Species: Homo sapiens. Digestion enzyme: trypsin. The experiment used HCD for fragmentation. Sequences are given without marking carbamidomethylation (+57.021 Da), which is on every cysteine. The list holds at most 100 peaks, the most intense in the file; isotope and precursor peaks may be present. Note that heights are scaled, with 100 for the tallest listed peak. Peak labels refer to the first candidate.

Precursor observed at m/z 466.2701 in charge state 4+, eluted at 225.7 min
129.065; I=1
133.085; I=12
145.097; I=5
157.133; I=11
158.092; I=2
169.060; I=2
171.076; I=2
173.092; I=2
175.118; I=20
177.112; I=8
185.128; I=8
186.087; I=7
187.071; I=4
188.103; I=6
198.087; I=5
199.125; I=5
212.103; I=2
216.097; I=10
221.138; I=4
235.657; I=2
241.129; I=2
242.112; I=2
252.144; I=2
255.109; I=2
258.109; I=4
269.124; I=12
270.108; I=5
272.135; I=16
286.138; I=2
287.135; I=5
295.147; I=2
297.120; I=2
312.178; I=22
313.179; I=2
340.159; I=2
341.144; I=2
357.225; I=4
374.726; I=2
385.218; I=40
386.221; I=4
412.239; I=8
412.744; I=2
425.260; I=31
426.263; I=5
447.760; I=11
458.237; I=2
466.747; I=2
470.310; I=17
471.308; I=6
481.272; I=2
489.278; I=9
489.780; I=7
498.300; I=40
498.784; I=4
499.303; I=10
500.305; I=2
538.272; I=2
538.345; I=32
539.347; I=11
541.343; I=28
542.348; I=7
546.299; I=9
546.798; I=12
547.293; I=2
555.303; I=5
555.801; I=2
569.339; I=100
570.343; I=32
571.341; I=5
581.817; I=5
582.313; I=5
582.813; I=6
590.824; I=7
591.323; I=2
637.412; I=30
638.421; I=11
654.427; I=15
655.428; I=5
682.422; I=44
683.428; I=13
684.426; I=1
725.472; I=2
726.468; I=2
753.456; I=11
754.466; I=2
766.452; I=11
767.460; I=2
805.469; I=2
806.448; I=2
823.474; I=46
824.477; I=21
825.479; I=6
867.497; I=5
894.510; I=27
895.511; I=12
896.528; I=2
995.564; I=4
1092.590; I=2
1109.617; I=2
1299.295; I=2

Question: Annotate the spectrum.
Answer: 175.118 y1, 312.178 y2, 425.260 y3, 538.345 y4, 637.412 y5, 766.452 y6, 823.474 y7, 412.239 y7(2+), 894.510 y8, 447.760 y8(2+), 995.564 y9, 555.303 y10(2+), 590.824 y11(2+), 272.135 b2, 385.218 b3, 498.300 b4, 569.339 b5, 682.422 b6, 753.456 b7, 867.497 b8, 158.092 y1-17, 295.147 y2-17, 374.726 y6-18(2+), 805.469 y7-18, 806.448 y7-17, 489.278 y9-18(2+), 546.299 y10-18(2+), 546.798 y10-17(2+), 581.817 y11-18(2+), 255.109 b2-17, 481.272 b4-17, 357.225 a3, 470.310 a4, 541.343 a5, 654.427 a6, 129.065 int. AG, 145.097 int. TA-28, 157.133 int. IA-28, 169.060 int. GE-18, 173.092 int. TA, 185.128 int. IA, 186.087 int. AN, 187.071 int. GE, 188.103 int. NT-28, 198.087 int. NT-18, 216.097 int. NT, 258.109 int. AGE, 269.124 int. ANT-18, 286.138 int. GEV, 287.135 int. ANT, 313.179 y2 isotope, 386.221 b3 isotope, 412.744 y7(2+) isotope, 426.263 y3 isotope, 489.780 y9-18(2+) isotope, 499.303 b4 isotope, 500.305 b4 2nd isotope, 539.347 y4 isotope, 542.348 a5 isotope, 555.801 y10(2+) isotope, 570.343 b5 isotope, 571.341 b5 2nd isotope, 582.313 y11-18(2+) isotope, 582.813 y11-18(2+) 2nd isotope, 591.323 y11(2+) isotope, 638.421 y5 isotope, 655.428 a6 isotope, 683.428 b6 isotope, 684.426 b6 2nd isotope, 767.460 y6 isotope, 824.477 y7 isotope, 825.479 y7 2nd isotope, 895.511 y8 isotope

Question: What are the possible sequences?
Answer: RDLIALANTAGEVLLHR
Certainty: confident, 99%
Alternatives: n/a

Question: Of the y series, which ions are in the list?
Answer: y1, y2, y3, y4, y5, y6, y7, y8, y9, y10 and y11.

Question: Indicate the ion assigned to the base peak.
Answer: The signal at m/z 569.339 is annotated b5: the first 5 residues (RDLIA), charge 1+.

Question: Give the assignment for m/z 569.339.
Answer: m/z 569.339 = b5; the first 5 residues (RDLIA), charge 1+.